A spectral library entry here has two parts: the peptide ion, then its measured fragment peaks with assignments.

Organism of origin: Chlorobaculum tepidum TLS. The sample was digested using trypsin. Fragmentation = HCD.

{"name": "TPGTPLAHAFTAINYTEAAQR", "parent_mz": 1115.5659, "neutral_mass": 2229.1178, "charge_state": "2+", "productMz": [1874.9542, 1873.9597, 1777.9025, 1663.8201, 1593.7822, 1592.7794, 1560.6626, 1455.7203, 1412.6949, 1384.6848, 1368.6677, 1292.6705, 1237.6154, 1228.7595, 1193.5891, 1165.6146, 1136.5674, 1107.0580, 1106.5604, 1098.0577, 1097.5459, 1094.0505, 1065.5355, 1046.7705, 1016.5121, 1008.0080, 1002.6369, 1002.5247, 988.5042, 952.4472, 937.4799, 935.4243, 861.0698, 846.4479, 838.4023, 832.9141, 828.4333, 815.3942, 810.4256, 809.4304, 797.3937, 796.8932, 787.8904, 775.4144, 757.3998, 747.4173, 739.3851, 729.4022, 712.3782, 675.3411, 638.3511, 620.3408, 609.3521, 549.3029, 539.3204, 537.3021, 519.2932, 490.2768, 445.2510, 436.2181, 419.2394, 391.2446, 387.9955, 374.2130, 371.6010, 357.1770, 356.1696, 350.1834, 339.1662, 329.1803, 321.1552, 286.1509, 282.1809, 270.5112, 268.1267, 256.1288, 247.3061, 238.1184, 228.7471, 228.5784, 228.1339, 224.8912, 212.1029, 211.1433, 209.1029, 199.1074, 183.1486, 181.1075, 181.0971], "relInt": [39, 26, 8, 35, 78, 72, 6, 100, 8, 100, 6, 7, 57, 6, 7, 6, 38, 25, 6, 10, 7, 15, 43, 6, 9, 9, 8, 6, 7, 31, 37, 8, 5, 9, 13, 5, 7, 6, 6, 6, 13, 11, 10, 9, 14, 9, 7, 6, 6, 10, 11, 18, 9, 12, 6, 7, 7, 18, 31, 7, 14, 14, 5, 7, 5, 23, 5, 8, 10, 5, 8, 6, 16, 5, 5, 22, 4, 26, 5, 5, 6, 4, 5, 12, 23, 11, 8, 10, 5], "ion": ["y17 iso1", "y17", "", "y15", "y14 iso1", "y14", "", "y13", "", "y12", "", "", "y11", "", "", "", "y10", "precursor-NH3 2+", "precursor-H2O 2+", "", "", "", "y9", "", "y19 2+", "y19-NH3 2+", "", "", "", "y8", "y17 2+", "y8-NH3", "", "b9", "y7", "", "b9-H2O", "", "", "", "y14 2+ iso1", "y14 2+", "y14-H2O 2+", "b8", "b8-H2O", "a8", "", "", "", "y6", "b7", "b7-H2O", "", "b6-H2O", "", "int PGTPLA", "", "int PLAHA", "y4", "b5-H2O", "int PLAH", "", "", "y3", "", "b4", "int HAF", "", "b4-H2O", "a4", "", "y2-NH3", "int PLA", "", "", "b3", "", "b3-H2O", "", "", "a3", "", "", "int PL", "int AH", "b2", "int PL-CO", "int AH-CO", "b2-H2O"]}
Chance of being right: 0.99

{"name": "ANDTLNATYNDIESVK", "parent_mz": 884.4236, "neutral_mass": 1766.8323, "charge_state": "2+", "productMz": [1768.2509, 1366.6815, 1253.5975, 1139.5562, 1068.5181, 1059.0271, 1002.5362, 967.4673, 856.4873, 690.3686, 575.3401, 462.2552, 444.2449, 426.1984, 407.3784, 402.1612, 393.1399, 385.1342, 384.1510, 367.1244, 333.2128, 312.1554, 301.1142, 230.0767, 217.0818, 210.7141, 196.4173, 187.1442, 186.0872, 184.1331], "relInt": [31, 29, 88, 40, 100, 31, 41, 41, 38, 33, 49, 72, 39, 40, 24, 71, 33, 36, 57, 67, 64, 34, 74, 59, 71, 22, 22, 32, 68, 22], "ion": ["", "y12", "y11", "y10", "y9", "", "", "y8", "", "y6", "y5", "y4", "y4-H2O", "", "", "b4", "int YND", "b4-NH3", "b4-H2O", "", "y3", "", "b3", "int ND", "int DT", "", "", "", "b2", ""]}
Chance of being right: 0.99

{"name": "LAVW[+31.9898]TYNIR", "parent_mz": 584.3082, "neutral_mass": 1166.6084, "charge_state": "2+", "productMz": [1054.5299, 1001.9157, 983.4944, 952.5509, 924.5377, 920.4869, 884.4263, 867.3997, 866.4162, 856.4875, 849.4523, 840.4728, 824.9775, 811.4772, 797.4302, 796.5008, 795.9532, 749.3903, 747.4230, 746.4226, 684.3432, 670.4276, 666.3580, 628.3640, 600.3825, 598.3086, 574.8313, 565.3109, 529.3480, 500.3469, 498.3392, 444.2466, 416.2604, 402.2436, 372.1779, 339.1665, 298.2558, 288.2030, 284.8193, 261.1579, 256.4971, 249.1232, 244.1659, 243.1340, 242.1497, 229.1184, 227.1754, 225.1236, 221.1282, 218.1497, 216.0978, 215.1391, 213.1594, 211.1447, 201.1232, 199.1802, 199.1708, 199.1073, 197.1282, 187.2400, 187.1440, 185.1648, 185.1284, 184.0151, 183.1484], "relInt": [39, 7, 100, 7, 12, 23, 86, 29, 10, 20, 18, 6, 8, 10, 9, 16, 8, 11, 15, 10, 16, 8, 62, 7, 16, 7, 9, 21, 7, 6, 7, 7, 6, 8, 9, 9, 6, 29, 6, 6, 7, 15, 10, 14, 6, 10, 16, 8, 48, 11, 6, 24, 9, 5, 10, 29, 5, 6, 15, 6, 6, 12, 51, 5, 6], "ion": ["y8", "", "y7", "", "", "", "y6", "y6-NH3", "y6-H2O", "", "", "", "", "", "", "", "", "", "", "", "", "", "y5", "", "", "", "", "y4", "", "", "", "", "", "y3", "", "", "", "y2", "", "", "", "", "", "", "", "", "", "", "", "", "", "", "", "", "", "", "", "", "", "", "", "", "b2", "", ""]}
Chance of being right: 0.90

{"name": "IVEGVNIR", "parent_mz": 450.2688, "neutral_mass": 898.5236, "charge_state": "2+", "productMz": [845.4471, 786.4459, 774.4128, 736.3947, 730.4612, 728.3726, 687.3780, 669.3674, 663.2079, 650.3625, 631.3926, 621.3717, 603.3967, 601.3016, 560.3555, 558.3358, 541.3115, 537.3054, 536.3164, 526.2970, 513.2670, 501.3141, 495.2568, 490.2692, 467.8376, 447.2730, 433.2520, 433.2196, 432.2346, 431.2722, 426.2711, 417.6548, 416.1925, 415.2094, 413.2139, 402.2477, 401.2886, 400.1811, 393.2184, 385.2186, 381.2487, 368.1919, 364.0249, 355.6856, 355.1771, 353.2549, 350.2189, 344.1626, 337.1507, 330.1937, 329.2180, 322.1874, 321.5061, 303.1778, 294.1483, 288.2028, 286.1512, 282.1816, 280.1652, 279.1465, 276.1345, 271.1762, 271.1407, 269.1245, 268.1407, 267.1096, 266.6839, 259.1076, 259.0747, 251.1506, 251.1028, 245.6388, 240.1342, 235.1185, 233.0923, 230.1500, 229.1184, 228.1340, 226.1187, 218.1502, 216.0652, 213.1598, 212.1394, 212.1025, 211.1441, 209.1035, 204.1346, 201.1235, 200.1391, 199.1806, 197.1286, 196.0607, 195.0768, 187.0714, 185.1743, 185.1649, 183.1494, 183.1126, 183.0761, 181.0975], "relInt": [3, 29, 3, 5, 6, 2, 100, 7, 2, 2, 19, 6, 4, 5, 7, 40, 3, 6, 2, 3, 2, 4, 2, 16, 3, 2, 3, 16, 5, 4, 19, 2, 13, 17, 3, 5, 3, 3, 4, 4, 3, 2, 3, 2, 2, 3, 30, 4, 3, 2, 3, 14, 3, 5, 17, 7, 10, 4, 4, 2, 23, 4, 3, 5, 4, 3, 5, 6, 4, 6, 4, 3, 6, 4, 3, 10, 3, 4, 3, 2, 2, 11, 2, 2, 6, 2, 3, 7, 3, 4, 6, 3, 3, 2, 3, 61, 4, 2, 3, 3], "ion": ["", "y7", "", "", "", "", "y6", "y6-H2O", "", "", "", "", "", "", "", "y5", "y5-NH3", "", "", "", "", "y4", "", "", "", "", "", "", "", "", "", "", "", "", "", "y3", "", "int EGVN", "", "y3-NH3", "", "", "", "", "", "", "", "", "", "", "", "", "", "", "", "y2", "", "", "", "", "", "y2-NH3", "int GVN", "", "", "", "", "", "", "", "", "", "", "", "", "", "", "", "", "", "", "b2", "", "", "", "", "", "", "", "", "", "", "", "", "", "a2", "", "", "", ""]}
Chance of being right: 0.99

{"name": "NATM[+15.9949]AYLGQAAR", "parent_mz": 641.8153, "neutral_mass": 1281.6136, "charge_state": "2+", "productMz": [1097.5396, 1033.5389, 996.4909, 932.4923, 849.4562, 778.4191, 761.3932, 730.3806, 624.3702, 615.3569, 613.3806, 609.8132, 591.8095, 580.0594, 577.3339, 577.2470, 549.2758, 548.7817, 545.3289, 514.2863, 513.2484, 502.8431, 502.2726, 496.2771, 494.7043, 485.2480, 454.2306, 445.2496, 416.1595, 395.2283, 382.1418, 361.0251, 361.0014, 360.9636, 330.1114, 325.1870, 320.1268, 317.1928, 300.1664, 287.1358, 274.1392, 270.1069, 269.1237, 268.1662, 266.1488, 259.0733, 258.1086, 257.1257, 256.1289, 249.0901, 246.1564, 238.1184, 231.0795, 229.1294, 225.0977, 222.5676, 219.0791, 214.0525, 194.9592, 191.0846, 189.7419, 186.0868, 185.0917], "relInt": [6, 19, 18, 31, 100, 67, 7, 4, 6, 59, 3, 6, 3, 3, 8, 15, 5, 4, 7, 11, 5, 3, 53, 4, 3, 4, 3, 4, 7, 4, 4, 4, 5, 3, 3, 5, 9, 8, 5, 5, 7, 4, 12, 3, 4, 3, 6, 3, 3, 11, 4, 5, 6, 3, 4, 3, 4, 9, 2, 4, 3, 17, 5], "ion": ["y10", "y10-CH4SO", "y9", "y9-CH4SO", "y8", "y7", "y7-NH3", "", "", "y6", "", "precursor-CH4SO 2+", "", "", "", "", "y10 2+", "", "", "", "", "", "y5", "", "", "y5-NH3", "", "y4", "b4-H2O", "", "int M[+15.9949]AY", "", "", "", "", "", "int ATM[+15.9949]", "y3", "y3-NH3", "b3", "", "b3-NH3", "b3-H2O", "", "", "", "", "int GQA", "", "int TM[+15.9949]", "y2", "", "int TM[+15.9949]-H2O", "y2-NH3", "", "", "int M[+15.9949]A", "", "", "int M[+15.9949]A-CO", "", "b2", ""]}
Chance of being right: 0.99